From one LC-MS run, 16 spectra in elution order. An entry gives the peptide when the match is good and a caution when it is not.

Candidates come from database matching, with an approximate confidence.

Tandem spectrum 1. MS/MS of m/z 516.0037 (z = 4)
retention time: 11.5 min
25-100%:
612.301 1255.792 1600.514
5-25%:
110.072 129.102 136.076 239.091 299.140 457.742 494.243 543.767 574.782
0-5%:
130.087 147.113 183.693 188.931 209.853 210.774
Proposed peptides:
* APRPNEQHGVHYYYTTK | 90%
Fragment matches: 110.072 (immonium H) | 129.102 (y1-H2O) | 130.087 (y1-NH3) | 136.076 (immonium Y) | 147.113 (y1) | 494.243 (b9^2) | 543.767 (b10^2) | 612.301 (b11^2)

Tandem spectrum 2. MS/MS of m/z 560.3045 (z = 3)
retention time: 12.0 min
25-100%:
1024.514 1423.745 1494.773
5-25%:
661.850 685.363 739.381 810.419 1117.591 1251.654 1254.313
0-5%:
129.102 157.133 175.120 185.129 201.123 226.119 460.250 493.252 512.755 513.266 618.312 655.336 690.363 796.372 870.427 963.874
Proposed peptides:
* ALATAARPGGQPQVADR | 99%
Fragment matches: 157.133 (a2) | 175.120 (y1) | 185.129 (b2) | 226.119 (internal QP) | 460.250 (y4) | 512.755 (y10^2) | 661.850 (y13^2) | 685.363 (y6) | 739.381 (y15-NH3^2) | 1024.514 (y10) | 1251.654 (y12) | 1423.745 (y14) | 1494.773 (y15)

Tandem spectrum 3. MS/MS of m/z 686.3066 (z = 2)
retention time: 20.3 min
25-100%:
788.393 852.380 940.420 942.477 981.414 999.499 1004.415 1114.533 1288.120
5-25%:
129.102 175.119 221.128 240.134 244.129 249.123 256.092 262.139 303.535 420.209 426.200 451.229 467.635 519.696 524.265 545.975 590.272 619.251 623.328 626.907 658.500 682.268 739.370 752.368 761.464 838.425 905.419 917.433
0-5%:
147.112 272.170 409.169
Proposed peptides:
* AATFEGLM(+15.99)DDASK | 90%
Fragment matches: 129.102 (y1-H2O) | 147.112 (y1) | 244.129 (b3) | 420.209 (y4) | 682.268 (y6) | 852.380 (y8) | 981.414 (y9)

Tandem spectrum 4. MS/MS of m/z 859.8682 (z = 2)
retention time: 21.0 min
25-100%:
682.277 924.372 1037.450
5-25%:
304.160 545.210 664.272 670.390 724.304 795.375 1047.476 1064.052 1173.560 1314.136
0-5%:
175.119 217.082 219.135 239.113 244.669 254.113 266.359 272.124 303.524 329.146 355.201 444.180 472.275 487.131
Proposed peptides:
* C(+57.02)MLGGYLMQGC(+57.02)MAAR | 60%
Fragment matches: 175.119 (y1) | 444.180 (b4-H2O) | 682.277 (b6) | 924.372 (y8) | 1037.450 (y9)

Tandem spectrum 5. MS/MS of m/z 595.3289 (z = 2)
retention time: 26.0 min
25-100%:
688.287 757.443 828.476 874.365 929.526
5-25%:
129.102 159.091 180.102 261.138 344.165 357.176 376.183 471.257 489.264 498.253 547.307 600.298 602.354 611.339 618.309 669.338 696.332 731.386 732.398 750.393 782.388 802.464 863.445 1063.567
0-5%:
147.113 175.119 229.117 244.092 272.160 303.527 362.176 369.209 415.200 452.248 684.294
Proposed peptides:
* LM(+15.99)TAPLSAELK | 99%
Fragment matches: 129.102 (y1-H2O) | 147.113 (y1) | 272.160 (internal LSA) | 344.165 (b3-H2O) | 362.176 (b3) | 369.209 (b4-CH4SO) | 415.200 (b4-H2O) | 498.253 (internal PLSAE) | 547.307 (y5) | 611.339 (internal PLSAEL) | 757.443 (y7) | 828.476 (y8) | 929.526 (y9)

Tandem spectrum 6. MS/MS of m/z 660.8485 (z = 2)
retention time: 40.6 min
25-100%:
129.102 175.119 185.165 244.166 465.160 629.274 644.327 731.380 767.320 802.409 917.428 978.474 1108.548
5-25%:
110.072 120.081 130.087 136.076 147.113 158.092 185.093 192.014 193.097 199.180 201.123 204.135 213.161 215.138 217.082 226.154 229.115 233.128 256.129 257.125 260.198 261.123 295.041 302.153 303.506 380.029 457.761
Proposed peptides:
* IVMGLYGEDVPK | 90%
Fragment matches: 129.102 (y1-H2O) | 130.087 (y1-NH3) | 136.076 (immonium Y) | 147.113 (y1) | 185.165 (a2) | 213.161 (b2) | 226.154 (y2-H2O) | 244.166 (y2) | 302.153 (internal MGL) | 465.160 (internal YGED) | 644.327 (y6) | 978.474 (b9) | 1108.548 (y10)

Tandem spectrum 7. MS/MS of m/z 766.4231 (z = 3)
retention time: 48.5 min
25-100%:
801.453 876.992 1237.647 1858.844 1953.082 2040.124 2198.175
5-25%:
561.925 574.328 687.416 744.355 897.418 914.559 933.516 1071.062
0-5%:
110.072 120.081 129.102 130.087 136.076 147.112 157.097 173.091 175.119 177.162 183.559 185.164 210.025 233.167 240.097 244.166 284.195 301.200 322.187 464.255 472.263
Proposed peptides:
* VGTSSLVRPEQQTLNLTNLAR | 99%
Fragment matches: 129.102 (a2) | 157.097 (b2) | 175.119 (y1) | 574.328 (y5) | 687.416 (y6) | 801.453 (y7) | 876.992 (y15^2) | 914.559 (y8) | 933.516 (y16^2) | 1953.082 (y17) | 2040.124 (y18) | 2198.175 (y20)

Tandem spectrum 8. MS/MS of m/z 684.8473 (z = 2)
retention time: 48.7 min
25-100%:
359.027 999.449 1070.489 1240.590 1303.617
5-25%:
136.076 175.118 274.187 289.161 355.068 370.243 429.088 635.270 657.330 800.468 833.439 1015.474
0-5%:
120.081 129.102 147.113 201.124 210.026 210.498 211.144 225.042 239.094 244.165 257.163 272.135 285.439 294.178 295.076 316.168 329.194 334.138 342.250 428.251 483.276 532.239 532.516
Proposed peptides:
* KGIAPAFMC(+57.02)AFR | 90%
Fragment matches: 120.081 (immonium F) | 175.118 (y1) | 342.250 (a4) | 370.243 (b4) | 999.449 (y8) | 1070.489 (y9) | 1240.590 (y11)

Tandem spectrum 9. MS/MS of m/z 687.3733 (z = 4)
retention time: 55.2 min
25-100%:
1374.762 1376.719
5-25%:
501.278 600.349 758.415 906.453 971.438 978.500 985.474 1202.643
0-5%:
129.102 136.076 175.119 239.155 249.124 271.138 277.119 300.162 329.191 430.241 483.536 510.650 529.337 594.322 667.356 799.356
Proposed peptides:
* AGSASGTAIGAASTVTIKPTFVSAVATGPR | 60%
Fragment matches: 175.119 (y1) | 329.191 (y3) | 430.241 (y4) | 501.278 (y5) | 600.349 (y6) | 758.415 (y8) | 1202.643 (y12)

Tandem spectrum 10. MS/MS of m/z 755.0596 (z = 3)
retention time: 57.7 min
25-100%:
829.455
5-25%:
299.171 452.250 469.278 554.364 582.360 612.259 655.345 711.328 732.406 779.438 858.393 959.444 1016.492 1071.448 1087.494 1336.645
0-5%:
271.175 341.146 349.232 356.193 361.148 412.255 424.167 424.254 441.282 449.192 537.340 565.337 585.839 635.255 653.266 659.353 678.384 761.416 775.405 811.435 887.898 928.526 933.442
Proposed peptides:
* KTSTIFTPGGESEVPPVFVDR | 90%
Fragment matches: 299.171 (b3-H2O) | 341.146 (internal PGGE) | 655.345 (internal PPVFVD) | 678.384 (b6) | 732.406 (y6) | 761.416 (b7-H2O) | 779.438 (b7) | 829.455 (y7) | 928.526 (y8)

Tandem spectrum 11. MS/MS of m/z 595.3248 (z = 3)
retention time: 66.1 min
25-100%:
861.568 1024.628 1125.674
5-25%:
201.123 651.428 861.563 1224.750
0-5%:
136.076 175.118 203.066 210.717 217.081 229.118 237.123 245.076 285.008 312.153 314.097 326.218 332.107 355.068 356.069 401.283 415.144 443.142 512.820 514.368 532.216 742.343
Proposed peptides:
* VESDEVTYPLHIILR | 99%
Fragment matches: 136.076 (immonium Y) | 175.118 (y1) | 201.123 (a2) | 203.066 (internal SD) | 217.081 (internal ES) | 229.118 (b2) | 245.076 (internal DE) | 314.097 (internal ESD-H2O) | 326.218 (y5^2) | 332.107 (internal ESD) | 401.283 (y3) | 512.820 (y8^2) | 514.368 (y4) | 651.428 (y5) | 861.568 (y7) | 1024.628 (y8) | 1125.674 (y9) | 1224.750 (y10)

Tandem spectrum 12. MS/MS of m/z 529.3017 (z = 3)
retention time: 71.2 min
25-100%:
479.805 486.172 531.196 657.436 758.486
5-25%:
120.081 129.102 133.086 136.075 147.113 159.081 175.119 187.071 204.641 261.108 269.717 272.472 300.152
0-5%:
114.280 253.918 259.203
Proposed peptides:
* DAAEVAASLTGLALKR | 90%
Fragment matches: 175.119 (y1) | 187.071 (b2) | 479.805 (y9^2) | 657.436 (y6) | 758.486 (y7)

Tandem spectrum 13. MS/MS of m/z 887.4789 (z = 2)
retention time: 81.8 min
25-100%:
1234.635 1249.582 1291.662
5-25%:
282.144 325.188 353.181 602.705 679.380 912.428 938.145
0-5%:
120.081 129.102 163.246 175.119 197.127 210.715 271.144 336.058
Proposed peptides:
* QVAALGPNSSAVYELVR | 90%
Fragment matches: 175.119 (y1) | 282.144 (b3-NH3) | 353.181 (b4-NH3) | 679.380 (y5) | 1234.635 (y11) | 1291.662 (y12)

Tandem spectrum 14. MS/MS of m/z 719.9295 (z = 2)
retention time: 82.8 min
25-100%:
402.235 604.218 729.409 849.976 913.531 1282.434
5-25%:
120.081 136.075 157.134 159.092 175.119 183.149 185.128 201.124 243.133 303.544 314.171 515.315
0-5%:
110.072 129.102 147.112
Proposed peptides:
* ALEVLEGLVLPGTK | 90%
Fragment matches: 129.102 (y1-H2O) | 147.112 (y1) | 157.134 (a2) | 185.128 (b2) | 243.133 (internal LE) | 314.171 (b3) | 402.235 (y4) | 515.315 (y5) | 913.531 (y9)

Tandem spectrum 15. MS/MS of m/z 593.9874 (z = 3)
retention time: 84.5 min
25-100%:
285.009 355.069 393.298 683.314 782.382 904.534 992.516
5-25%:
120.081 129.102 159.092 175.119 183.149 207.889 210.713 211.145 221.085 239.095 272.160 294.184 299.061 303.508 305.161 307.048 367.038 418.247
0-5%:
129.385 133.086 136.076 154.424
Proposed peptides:
* GTIAQAFVPIVC(+57.02)GTAFK | 90%
Fragment matches: 120.081 (immonium F) | 129.102 (y1-H2O) | 272.160 (b3) | 683.314 (y6) | 782.382 (y7) | 992.516 (y9)

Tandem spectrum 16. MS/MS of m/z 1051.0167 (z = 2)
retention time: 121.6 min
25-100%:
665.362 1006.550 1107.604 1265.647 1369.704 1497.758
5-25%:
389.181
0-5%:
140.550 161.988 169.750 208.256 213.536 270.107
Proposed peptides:
* STPDGFQNFTELVTEFIR | 60%
Fragment matches: 270.107 (internal PDG) | 665.362 (y5) | 1006.550 (y8) | 1107.604 (y9)

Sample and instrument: The sample was taken from Chlamydomonas reinhardtii. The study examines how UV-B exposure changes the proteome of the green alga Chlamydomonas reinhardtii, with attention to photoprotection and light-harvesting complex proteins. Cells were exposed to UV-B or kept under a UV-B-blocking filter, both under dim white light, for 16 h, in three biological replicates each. Conditions of this sample: material: cells, membrane-enriched pellet; treatment: UV-B; time: 16 h; medium: High Salt Medium. Digestion protease: trypsin. Acquired on Q Exactive HF.